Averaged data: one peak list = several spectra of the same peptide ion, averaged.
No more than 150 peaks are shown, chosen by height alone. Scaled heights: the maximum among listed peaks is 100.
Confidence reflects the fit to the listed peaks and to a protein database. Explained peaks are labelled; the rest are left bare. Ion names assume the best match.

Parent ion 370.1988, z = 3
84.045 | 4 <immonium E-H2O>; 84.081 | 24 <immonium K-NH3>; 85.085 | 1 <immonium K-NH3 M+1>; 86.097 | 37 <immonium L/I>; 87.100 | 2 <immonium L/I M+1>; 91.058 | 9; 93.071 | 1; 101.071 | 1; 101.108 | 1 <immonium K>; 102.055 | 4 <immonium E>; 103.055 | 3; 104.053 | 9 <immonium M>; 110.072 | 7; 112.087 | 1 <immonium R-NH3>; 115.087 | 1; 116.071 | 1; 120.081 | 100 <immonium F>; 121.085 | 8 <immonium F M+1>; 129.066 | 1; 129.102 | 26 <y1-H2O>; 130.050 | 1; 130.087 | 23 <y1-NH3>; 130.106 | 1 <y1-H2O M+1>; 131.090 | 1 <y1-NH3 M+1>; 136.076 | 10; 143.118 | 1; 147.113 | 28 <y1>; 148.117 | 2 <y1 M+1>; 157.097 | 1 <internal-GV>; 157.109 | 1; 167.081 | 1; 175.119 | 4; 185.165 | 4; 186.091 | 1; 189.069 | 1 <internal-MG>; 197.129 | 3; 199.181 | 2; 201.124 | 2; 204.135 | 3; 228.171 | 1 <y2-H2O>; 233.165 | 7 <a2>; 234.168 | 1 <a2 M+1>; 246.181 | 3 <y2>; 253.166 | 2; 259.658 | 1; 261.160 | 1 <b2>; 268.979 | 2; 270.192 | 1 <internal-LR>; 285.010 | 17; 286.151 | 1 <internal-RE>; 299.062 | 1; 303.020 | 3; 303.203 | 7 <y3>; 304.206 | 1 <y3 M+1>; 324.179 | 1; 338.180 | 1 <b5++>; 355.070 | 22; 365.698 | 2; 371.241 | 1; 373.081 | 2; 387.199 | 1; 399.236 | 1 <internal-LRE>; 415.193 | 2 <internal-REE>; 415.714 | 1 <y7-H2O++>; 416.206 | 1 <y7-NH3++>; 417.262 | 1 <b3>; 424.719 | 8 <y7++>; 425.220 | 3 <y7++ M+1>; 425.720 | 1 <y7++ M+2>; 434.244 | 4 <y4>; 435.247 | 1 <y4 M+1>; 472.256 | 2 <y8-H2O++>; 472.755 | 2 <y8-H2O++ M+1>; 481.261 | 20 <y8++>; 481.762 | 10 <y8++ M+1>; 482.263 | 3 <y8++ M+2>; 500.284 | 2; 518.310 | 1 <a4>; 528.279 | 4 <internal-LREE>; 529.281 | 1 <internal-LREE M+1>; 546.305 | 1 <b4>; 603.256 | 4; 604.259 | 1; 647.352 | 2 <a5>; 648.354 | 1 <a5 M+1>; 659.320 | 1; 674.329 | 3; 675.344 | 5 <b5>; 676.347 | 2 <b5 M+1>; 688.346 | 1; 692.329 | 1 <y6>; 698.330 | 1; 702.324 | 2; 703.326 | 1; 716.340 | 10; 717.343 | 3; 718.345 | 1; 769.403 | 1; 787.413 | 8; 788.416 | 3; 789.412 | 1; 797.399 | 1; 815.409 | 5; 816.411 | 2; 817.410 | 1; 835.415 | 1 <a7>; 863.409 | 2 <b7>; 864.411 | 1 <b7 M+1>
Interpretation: FLREEMGVK 0.99
Mods: none
Formula: C49H81N13O14S
Explained intensity: 70%
Protein's organism: Escherichia coli
Order taken from the database: none

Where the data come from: Sample from Escherichia coli. Ions fragmented via HCD.